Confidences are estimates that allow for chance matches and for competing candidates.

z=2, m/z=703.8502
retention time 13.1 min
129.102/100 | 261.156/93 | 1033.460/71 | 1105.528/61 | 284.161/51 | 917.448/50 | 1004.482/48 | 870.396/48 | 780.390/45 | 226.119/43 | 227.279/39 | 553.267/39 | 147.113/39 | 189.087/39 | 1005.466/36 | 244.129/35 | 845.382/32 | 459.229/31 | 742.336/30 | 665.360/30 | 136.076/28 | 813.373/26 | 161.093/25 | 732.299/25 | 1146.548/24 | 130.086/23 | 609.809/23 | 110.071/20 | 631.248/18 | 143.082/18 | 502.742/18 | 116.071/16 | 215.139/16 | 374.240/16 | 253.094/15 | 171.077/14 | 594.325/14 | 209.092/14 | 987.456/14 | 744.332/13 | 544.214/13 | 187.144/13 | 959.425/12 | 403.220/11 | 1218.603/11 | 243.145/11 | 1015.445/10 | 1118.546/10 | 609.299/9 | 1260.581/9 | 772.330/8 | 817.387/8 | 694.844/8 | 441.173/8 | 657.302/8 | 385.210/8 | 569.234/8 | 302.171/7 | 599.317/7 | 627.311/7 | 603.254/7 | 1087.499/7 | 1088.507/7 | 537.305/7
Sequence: STITSHDAGYINK - 99%
Formula: C60H95N17O22; Monoisotopic mass: 1405.6838 Da; Mass error: +1.5 ppm; Share of listed intensity explained: 81%; Backbone bonds with an ion: 11 of 12; Observed mass: 1405.686 Da; Cleavage: one end was not made by the enzyme
Peaks accounted for:
129.102/100 (y1-H2O) | 261.156/93 (y2) | 1033.460/71 (b10) | 1105.528/61 (y10) | 284.161/51 (b3-H2O) | 917.448/50 (y8) | 1004.482/48 (y9) | 870.396/48 (b9) | 780.390/45 (y7) | 226.119/43 (none) | 227.279/39 (none) | 553.267/39 (y10²⁺) | 147.113/39 (y1) | 189.087/39 (b2) | 1005.466/36 (a10) | 244.129/35 (y2-NH3) | 845.382/32 (none) | 459.229/31 (y8²⁺) | 742.336/30 (b7) | 665.360/30 (y6) | 136.076/28 (Imm-Y) | 813.373/26 (b8) | 161.093/25 (a2) | 732.299/25 (none) | 1146.548/24 (b11) | 130.086/23 (y1-NH3) | 609.809/23 (y11²⁺) | 110.071/20 (Imm-H) | 631.248/18 (none) | 143.082/18 (none) | 502.742/18 (y9²⁺) | 116.071/16 (none) | 215.139/16 (int(TI)) | 374.240/16 (y3) | 253.094/15 (int(HD)) | 171.077/14 (b2-H2O) | 594.325/14 (y5) | 209.092/14 (none) | 987.456/14 (y9-NH3) | 744.332/13 (none) | 544.214/13 (none) | 187.144/13 (int(TI-CO)) | 959.425/12 (none) | 403.220/11 (b4) | 1218.603/11 (y11) | 243.145/11 (y2-H2O) | 1015.445/10 (b10-H2O) | 1118.546/10 (a11) | 609.299/9 (b6-H2O) | 1260.581/9 (b12) | 772.330/8 (none) | 817.387/8 (none) | 694.844/8 (precursor-H2O²⁺) | 441.173/8 (int(TSHD)) | 657.302/8 (none) | 385.210/8 (b4-H2O) | 569.234/8 (none) | 302.171/7 (b3) | 599.317/7 (a6) | 627.311/7 (b6) | 603.254/7 (none) | 1087.499/7 (none) | 1088.507/7 (y10-NH3) | 537.305/7 (y4)

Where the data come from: The sample was digested using trypsin. The fragmentation method was HCD.